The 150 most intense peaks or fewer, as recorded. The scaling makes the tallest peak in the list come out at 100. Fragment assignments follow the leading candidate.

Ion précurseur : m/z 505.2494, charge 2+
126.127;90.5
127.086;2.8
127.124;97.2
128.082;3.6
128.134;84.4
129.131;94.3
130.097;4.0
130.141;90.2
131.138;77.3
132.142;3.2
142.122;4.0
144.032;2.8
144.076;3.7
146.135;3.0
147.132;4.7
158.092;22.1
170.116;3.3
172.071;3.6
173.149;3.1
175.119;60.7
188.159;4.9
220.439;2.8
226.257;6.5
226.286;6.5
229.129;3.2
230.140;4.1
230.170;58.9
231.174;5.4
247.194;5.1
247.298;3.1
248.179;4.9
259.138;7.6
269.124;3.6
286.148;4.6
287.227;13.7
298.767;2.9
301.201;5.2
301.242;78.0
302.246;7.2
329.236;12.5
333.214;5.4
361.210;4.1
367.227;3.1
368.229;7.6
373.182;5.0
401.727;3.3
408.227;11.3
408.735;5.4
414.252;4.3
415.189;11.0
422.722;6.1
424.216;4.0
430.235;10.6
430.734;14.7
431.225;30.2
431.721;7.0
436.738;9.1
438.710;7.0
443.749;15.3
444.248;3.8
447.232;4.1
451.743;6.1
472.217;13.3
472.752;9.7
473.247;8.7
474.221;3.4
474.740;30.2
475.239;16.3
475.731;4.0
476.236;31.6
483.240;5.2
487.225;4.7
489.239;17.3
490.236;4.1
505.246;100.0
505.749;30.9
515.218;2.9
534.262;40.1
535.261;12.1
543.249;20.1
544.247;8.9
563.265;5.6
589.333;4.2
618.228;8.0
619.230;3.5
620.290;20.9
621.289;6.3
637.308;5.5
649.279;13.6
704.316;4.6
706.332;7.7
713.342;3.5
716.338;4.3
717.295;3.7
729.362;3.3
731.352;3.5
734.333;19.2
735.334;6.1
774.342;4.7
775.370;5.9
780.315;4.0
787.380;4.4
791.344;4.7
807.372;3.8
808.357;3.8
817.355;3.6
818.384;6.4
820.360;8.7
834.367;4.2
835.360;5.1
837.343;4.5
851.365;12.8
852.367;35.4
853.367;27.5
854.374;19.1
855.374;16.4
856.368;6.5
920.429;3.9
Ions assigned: [(175.119, "y1 +R"), (447.232, "y4 +GNT"), (534.262, "y5 +S"), (361.210, "b1 +(+229.16)-M"), (476.236, "b2 +D"), (563.265, "b3 +S"), (620.290, "b4 +G"), (734.333, "b5 +N"), (158.092, "y1-NH3"), (259.138, "y2-NH3"), (373.182, "y3-NH3"), (333.214, "a1"), (505.246, "precursor(2+)"), (230.170, "whole tag"), (126.127, "tag reporter"), (127.124, "tag reporter"), (128.134, "tag reporter"), (129.131, "tag reporter"), (130.141, "tag reporter"), (131.138, "tag reporter"), (132.142, "tag reporter isotope"), (231.174, "whole tag isotope"), (505.749, "precursor(2+) isotope"), (535.261, "y5 isotope"), (621.289, "b4 isotope"), (735.334, "b5 isotope")]
Best candidate: (+229.16)-MDSGNTR
Reliability: 98%
Elemental formula: C36[13C]4H69N12[15N]O15S
Calculated monoisotopic mass: 1008.4861 Da
Error: -1.9 ppm
Matched intensity: 56%
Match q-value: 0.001
Organism: Homo sapiens
Neutral mass: 1008.484 Da

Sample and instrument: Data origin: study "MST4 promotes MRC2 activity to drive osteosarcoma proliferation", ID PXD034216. The sample material stems from Homo sapiens. The sample: strain: SaOS-2; material: osteosarcoma cells; tmt mix: MST4 overexpression and empty vector control, three replicates each. The digest was prepared with trypsin. Fragmentation was carried out by HCD, with Orbitrap Fusion as the instrument.